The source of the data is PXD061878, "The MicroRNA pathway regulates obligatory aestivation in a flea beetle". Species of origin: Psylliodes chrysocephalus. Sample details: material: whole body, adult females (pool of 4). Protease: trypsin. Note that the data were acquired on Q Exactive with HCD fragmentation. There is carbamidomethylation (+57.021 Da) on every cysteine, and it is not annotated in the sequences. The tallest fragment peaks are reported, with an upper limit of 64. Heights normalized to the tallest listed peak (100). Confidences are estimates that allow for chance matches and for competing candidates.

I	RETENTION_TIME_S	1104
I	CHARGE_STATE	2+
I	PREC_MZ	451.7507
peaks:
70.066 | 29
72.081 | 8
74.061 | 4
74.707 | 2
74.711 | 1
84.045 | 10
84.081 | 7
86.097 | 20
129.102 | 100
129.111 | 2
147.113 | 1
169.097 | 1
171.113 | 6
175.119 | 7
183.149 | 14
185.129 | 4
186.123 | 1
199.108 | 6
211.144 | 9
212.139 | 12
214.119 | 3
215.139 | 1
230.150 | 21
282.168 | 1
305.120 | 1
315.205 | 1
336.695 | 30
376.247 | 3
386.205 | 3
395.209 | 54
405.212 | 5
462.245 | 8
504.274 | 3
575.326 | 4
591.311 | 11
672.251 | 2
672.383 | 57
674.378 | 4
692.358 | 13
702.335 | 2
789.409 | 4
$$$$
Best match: LPTSVTER
Probability: 0.99
Formula: C38H67N11O14 | Precursor error: -0.1 ppm | Backbone bonds with an ion: 6 of 7 | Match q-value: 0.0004 | Protein match: C-1-tetrahydrofolate synthase, cytoplasmic (PSYICH_LOCUS15104, A0A9P0GLG2) | Taxon: Psylliodes chrysocephalus | Order not fixed by the main ion series: T6-E7
Fragment annotation:
- 395.209: y7++
- 70.066: imm. P
- 86.097: imm. L/I
- 183.149: a2+
- 692.358: y6+
- 591.311: y5+
- 84.045: imm. E-H2O
- 211.144: b2+
- 72.081: imm. V
- 175.119: y1+
- 405.212: y3+
- 789.409: y7+
- 74.061: imm. T
- 504.274: y4+
- 386.205: y7-H2O++